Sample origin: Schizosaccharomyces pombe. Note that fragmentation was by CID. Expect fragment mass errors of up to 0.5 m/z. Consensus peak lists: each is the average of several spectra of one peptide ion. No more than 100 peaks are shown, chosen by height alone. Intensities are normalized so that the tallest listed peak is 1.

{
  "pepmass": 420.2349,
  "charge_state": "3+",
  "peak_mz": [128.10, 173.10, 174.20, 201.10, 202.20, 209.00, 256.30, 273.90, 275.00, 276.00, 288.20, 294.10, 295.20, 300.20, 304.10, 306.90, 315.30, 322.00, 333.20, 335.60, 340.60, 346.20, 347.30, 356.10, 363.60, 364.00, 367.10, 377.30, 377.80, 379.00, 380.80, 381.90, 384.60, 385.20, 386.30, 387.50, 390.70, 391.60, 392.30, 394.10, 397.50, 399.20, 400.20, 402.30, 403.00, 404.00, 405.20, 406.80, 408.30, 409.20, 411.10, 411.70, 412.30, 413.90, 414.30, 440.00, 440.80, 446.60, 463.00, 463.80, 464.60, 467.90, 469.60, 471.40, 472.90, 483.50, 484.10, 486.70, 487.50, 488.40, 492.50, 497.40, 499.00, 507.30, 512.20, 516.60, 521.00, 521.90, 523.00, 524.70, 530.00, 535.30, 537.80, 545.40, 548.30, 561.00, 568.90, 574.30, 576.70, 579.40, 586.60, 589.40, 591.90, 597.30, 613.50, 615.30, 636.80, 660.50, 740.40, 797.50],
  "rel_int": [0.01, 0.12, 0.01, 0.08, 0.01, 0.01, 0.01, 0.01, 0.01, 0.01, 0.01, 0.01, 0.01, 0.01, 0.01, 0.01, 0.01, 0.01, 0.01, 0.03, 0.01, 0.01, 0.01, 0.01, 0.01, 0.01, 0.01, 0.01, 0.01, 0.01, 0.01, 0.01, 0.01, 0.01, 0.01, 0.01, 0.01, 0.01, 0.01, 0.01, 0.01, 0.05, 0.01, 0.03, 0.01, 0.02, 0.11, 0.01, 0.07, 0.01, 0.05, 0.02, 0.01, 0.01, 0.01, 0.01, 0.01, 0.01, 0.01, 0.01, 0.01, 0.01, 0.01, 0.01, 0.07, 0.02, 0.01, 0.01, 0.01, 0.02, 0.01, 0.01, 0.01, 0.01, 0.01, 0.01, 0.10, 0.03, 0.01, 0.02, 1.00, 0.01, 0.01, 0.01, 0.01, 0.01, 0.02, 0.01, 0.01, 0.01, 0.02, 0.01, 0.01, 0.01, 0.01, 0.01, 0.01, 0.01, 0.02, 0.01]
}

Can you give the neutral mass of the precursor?
1257.683 Da [(m/z − 1.00728) × 3].

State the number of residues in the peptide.
Peptide length = 11 residues.

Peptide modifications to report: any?
No, none.

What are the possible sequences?
SLNFHATSLLR
Assignment confidence: near certain

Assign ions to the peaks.
488.40 (y4); 399.20 (y7++); 472.90 (y8++); 530.00 (y9++); 201.10 (b2); 335.60 (b6++); 521.00 (y9-H2O++); 173.10 (a2)

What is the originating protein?
SWI/SNF chromatin-remodeling complex subunit sol1 (sol1, O74365), residues 585 to 595.